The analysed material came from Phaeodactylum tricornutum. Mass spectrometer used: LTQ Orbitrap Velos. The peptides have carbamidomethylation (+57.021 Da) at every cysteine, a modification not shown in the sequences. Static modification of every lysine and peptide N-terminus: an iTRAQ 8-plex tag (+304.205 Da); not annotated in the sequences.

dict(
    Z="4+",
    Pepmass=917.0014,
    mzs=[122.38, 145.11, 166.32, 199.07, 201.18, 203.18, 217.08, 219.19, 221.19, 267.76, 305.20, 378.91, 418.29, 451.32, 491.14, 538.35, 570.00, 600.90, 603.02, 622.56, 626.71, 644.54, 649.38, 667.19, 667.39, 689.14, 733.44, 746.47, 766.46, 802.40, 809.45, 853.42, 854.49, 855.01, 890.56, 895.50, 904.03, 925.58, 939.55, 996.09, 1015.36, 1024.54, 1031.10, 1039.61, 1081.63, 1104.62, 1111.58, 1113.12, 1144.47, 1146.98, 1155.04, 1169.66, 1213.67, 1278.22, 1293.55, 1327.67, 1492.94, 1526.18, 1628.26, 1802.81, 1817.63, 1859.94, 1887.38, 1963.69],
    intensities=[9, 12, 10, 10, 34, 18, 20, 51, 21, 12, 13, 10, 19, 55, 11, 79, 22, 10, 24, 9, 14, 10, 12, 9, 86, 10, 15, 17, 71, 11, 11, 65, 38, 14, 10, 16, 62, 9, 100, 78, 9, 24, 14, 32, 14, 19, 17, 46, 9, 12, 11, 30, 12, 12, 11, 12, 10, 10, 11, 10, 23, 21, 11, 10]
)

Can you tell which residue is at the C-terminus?
K = lysine.

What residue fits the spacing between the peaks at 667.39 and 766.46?
Peak-to-peak difference 99.07; matches valine (V), residue mass 99.07.

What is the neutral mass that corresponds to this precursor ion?
3663.976 Da, calculated as (m/z − 1.00728) × 4.

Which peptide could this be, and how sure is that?
  ITNISAEKNQVALSM[+15.9949]LSESEEVESK (99%)

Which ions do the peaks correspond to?
  451.32 y1 +K
  538.35 y2 +S
  667.39 y3 +E
  766.46 y4 +V
  895.50 y5 +E
  1024.54 y6 +E
  1111.58 y7 +S
  1327.67 y9 +SE
  418.29 b1 +I
  746.47 b4 +TNI
  733.44 b8^2+
  854.49 b10^2+ +NQ
  904.03 b11^2+ +V
  939.55 b12^2+ +A
  996.09 b13^2+ +L
  1039.61 b14^2+ +S
  1113.12 b15^2+ +M[+15.9949]
  1169.66 b16^2+ +L
  649.38 y3-18
  1031.10 b14-17^2+
  1104.62 b15-17^2+
  199.07 int(SE-18)
  217.08 int(SE)
  855.01 b10^2+ isotope

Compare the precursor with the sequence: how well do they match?
The calculated m/z is 916.9984, so the error is +3.3 ppm.